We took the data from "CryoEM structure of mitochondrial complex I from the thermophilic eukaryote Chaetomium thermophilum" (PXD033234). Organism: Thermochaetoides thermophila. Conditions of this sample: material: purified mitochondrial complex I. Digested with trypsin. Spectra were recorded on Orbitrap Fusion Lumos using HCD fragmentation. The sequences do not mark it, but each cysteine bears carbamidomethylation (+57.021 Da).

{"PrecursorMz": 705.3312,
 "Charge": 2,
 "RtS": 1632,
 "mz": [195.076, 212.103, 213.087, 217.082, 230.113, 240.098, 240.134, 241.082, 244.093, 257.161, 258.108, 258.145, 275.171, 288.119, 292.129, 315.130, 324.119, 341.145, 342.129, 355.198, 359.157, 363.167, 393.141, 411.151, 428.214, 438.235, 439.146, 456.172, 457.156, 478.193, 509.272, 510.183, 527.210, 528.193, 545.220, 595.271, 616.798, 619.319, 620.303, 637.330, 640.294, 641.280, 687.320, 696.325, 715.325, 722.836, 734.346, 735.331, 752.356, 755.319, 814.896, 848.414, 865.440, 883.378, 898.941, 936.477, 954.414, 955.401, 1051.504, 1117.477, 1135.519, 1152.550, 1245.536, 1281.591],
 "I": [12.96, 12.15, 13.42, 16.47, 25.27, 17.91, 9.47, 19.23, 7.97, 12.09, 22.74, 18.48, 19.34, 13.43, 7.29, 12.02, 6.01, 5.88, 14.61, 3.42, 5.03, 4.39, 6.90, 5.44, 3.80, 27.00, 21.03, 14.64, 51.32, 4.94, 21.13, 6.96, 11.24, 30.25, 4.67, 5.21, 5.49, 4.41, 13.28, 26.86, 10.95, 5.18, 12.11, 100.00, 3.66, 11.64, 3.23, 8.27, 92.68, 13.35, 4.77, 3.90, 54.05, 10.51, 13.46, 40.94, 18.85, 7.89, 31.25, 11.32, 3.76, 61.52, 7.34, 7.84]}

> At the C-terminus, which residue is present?
Residue: lysine (K).

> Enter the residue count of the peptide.
Its length is 12 residues.

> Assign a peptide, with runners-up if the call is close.
QETDAIDQAYQK
Probability: 99%

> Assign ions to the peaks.
y2 at 275.17, y3 at 438.24, y4 at 509.27, y5 at 637.33, y6 at 752.36, y7 at 865.44, y8 at 936.48, y9 at 1051.50, y10 at 1152.55, y11 at 1281.59, b2 at 258.11, b3 at 359.16, b5 at 545.22, y2-H2O at 257.16, y2-NH3 at 258.15, y5-NH3 at 620.30, y6-H2O at 734.35, y6-NH3 at 735.33, y7-NH3 at 848.41, y10-NH3 at 1135.52, b2-H2O at 240.10, b2-NH3 at 241.08, b3-H2O at 341.15, b3-NH3 at 342.13, b4-H2O at 456.17, b4-NH3 at 457.16, b5-H2O at 527.21, b5-NH3 at 528.19, b6-H2O at 640.29, b6-NH3 at 641.28, b7-H2O at 755.32, b8-H2O at 883.38, b9-H2O at 954.41, b9-NH3 at 955.40, b10-H2O at 1117.48, b11-H2O at 1245.54, a2 at 230.11, parent-H2O 2+ at 696.33, TD internal at 217.08, DQ internal at 244.09, TDA internal at 288.12, YQ internal at 292.13, DQA internal at 315.13, QAY internal at 363.17, AIDQ internal at 428.21, DQAY internal at 478.19